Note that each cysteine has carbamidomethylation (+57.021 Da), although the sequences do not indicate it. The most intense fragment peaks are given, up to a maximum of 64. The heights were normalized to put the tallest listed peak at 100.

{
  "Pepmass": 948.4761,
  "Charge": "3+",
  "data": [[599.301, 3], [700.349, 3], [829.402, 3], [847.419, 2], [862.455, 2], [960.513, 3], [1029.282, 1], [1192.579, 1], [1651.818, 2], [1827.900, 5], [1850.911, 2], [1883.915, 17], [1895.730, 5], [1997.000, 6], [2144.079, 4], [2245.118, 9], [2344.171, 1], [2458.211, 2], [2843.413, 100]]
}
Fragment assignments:
862.46	y7
1192.58	y10 +QAM
1883.92	y17
1997.00	y18 +I
2144.08	y19 +F
2245.12	y20 +T
2344.17	y21 +V
599.30	b6
700.35	b7 +T
847.42	b8 +F
960.51	b9 +I
1651.82	b16
1850.91	b18 +QA
829.40	b8-H2O
2843.41	p
Sequence: LAAEDVTFIGPDTHAIQAMGDK(hib)IESK
Conf.: 0.35
Alternative assignments: none

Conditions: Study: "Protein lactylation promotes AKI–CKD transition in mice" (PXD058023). Sample species: Mus musculus. Sample conditions: material: kidney. Digestion enzyme: trypsin. Note that the instrument was timsTOF Pro. The peak lists were processed by MaxQuant, which moves fragments of known charge to their 1+ m/z.